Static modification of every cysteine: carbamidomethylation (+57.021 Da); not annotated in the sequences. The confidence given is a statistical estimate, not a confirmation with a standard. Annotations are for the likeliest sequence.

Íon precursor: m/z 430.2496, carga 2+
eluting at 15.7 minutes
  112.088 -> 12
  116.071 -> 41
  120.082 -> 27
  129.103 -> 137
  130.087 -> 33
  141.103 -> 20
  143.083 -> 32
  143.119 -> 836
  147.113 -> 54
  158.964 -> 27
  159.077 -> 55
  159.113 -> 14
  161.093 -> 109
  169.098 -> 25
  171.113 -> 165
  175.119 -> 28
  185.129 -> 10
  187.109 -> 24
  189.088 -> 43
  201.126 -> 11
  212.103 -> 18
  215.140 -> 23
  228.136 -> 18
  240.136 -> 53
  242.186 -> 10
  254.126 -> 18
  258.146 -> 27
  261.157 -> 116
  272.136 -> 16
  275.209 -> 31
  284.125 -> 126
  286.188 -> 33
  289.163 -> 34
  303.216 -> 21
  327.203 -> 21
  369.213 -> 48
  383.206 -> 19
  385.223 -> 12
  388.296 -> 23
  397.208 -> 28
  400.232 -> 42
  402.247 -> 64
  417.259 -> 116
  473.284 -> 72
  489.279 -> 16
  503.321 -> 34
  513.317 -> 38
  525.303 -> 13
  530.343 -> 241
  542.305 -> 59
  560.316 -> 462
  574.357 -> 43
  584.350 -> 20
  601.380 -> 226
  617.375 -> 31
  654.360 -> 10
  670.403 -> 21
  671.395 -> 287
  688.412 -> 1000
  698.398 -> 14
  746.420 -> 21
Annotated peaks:
129.103 → y1-H2O
130.087 → y1-NH3
147.113 → y1
161.093 → a2
189.088 → b2
258.146 → a3
275.209 → y2
327.203 → y6-H2O^2+
388.296 → y3
503.321 → y4
574.357 → y5
Rank 1: TSPADIKK
Posterior probability: 90%
Mods: none | Elemental formula: C37H66N10O13 | Monoisotopic mass: 858.4811 Da | Matched intensity: 11% | Bond coverage: 6 of 7 | Protein: Alcohol dehydrogenase iron-type/glycerol dehydrogenase GldA domain-containing protein (HMPREF9195_01532, A0AA87TG55) | Position in protein: 364-371 | Observed mass: 858.485 Da
Likely co-fragmented peptide: AVSALNRK/2 at m/z 429.76, with b2 171.113, y2 303.216, y3 417.259, y4 530.343, y5 601.380, y6 688.412

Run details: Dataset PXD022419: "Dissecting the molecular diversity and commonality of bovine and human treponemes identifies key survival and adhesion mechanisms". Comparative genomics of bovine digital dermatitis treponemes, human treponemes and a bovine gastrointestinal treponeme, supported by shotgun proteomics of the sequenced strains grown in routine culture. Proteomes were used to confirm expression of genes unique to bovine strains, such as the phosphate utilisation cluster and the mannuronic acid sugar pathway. Experimental condition: organism: Treponema sp. T19; material: cell pellet. For digestion, trypsin was used. Measurements were performed with Q Exactive as the instrument.